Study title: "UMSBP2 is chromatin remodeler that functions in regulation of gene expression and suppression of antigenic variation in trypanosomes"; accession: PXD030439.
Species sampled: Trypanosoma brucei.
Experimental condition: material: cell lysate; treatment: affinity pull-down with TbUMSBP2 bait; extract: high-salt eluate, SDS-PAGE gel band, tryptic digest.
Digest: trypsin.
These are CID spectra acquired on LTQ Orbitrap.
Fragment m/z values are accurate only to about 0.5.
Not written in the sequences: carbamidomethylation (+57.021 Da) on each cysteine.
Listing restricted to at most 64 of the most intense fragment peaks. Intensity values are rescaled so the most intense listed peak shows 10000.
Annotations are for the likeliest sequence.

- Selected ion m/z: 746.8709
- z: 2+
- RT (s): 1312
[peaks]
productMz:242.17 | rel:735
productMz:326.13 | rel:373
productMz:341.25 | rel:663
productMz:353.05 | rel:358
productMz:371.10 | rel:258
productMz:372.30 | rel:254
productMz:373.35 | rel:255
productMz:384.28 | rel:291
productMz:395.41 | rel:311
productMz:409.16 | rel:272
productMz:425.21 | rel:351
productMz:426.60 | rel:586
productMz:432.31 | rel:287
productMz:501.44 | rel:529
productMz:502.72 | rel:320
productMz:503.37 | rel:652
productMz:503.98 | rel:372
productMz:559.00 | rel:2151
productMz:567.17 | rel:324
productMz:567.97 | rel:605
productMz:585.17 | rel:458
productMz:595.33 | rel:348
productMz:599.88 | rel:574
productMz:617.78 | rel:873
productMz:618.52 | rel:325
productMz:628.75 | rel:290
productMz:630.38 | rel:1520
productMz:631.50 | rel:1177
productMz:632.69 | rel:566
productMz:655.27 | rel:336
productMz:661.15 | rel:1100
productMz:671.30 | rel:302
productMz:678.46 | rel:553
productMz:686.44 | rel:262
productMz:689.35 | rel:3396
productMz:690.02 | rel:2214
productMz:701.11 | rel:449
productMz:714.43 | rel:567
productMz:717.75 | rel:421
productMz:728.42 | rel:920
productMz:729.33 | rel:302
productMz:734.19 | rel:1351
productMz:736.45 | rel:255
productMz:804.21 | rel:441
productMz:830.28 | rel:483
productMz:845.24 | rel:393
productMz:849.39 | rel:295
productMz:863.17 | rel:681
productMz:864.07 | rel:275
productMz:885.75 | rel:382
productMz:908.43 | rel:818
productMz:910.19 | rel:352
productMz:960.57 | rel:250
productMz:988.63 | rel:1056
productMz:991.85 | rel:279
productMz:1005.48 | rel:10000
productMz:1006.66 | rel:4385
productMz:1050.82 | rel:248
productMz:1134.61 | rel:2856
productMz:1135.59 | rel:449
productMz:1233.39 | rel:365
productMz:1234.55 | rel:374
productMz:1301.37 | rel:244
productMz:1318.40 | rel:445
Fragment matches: 1005.48: y(8); 1006.66: y(8) 13C; 689.35: y(12) 2+; 1134.61: y(9); 559.00: y(9)-H2O 2+; 630.38: y(5); 661.15: y(11) 2+; 728.42: y(6)-NH3; 617.78: y(10) 2+; 908.43: y(7); 863.17: b(8); 341.25: b(4)-H2O; 503.37: y(8) 2+; 501.44: y(4); 585.17: b(6); 1135.59: y(9) 13C; 845.24: b(8)-H2O; 567.17: b(6)-H2O; 729.33: y(6)-NH3 13C; 864.07: b(8) 13C
Best hit: DGSVEPYDEKVVR (almost certain)
Modified residues: none
Molecular formula: C64H101N17O24
Monoisotopic mass: 1491.7205 Da
Explained intensity: 61%
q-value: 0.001
Protein match: Ribonucleoside-diphosphate reductase large subunit (RNR1, O15909)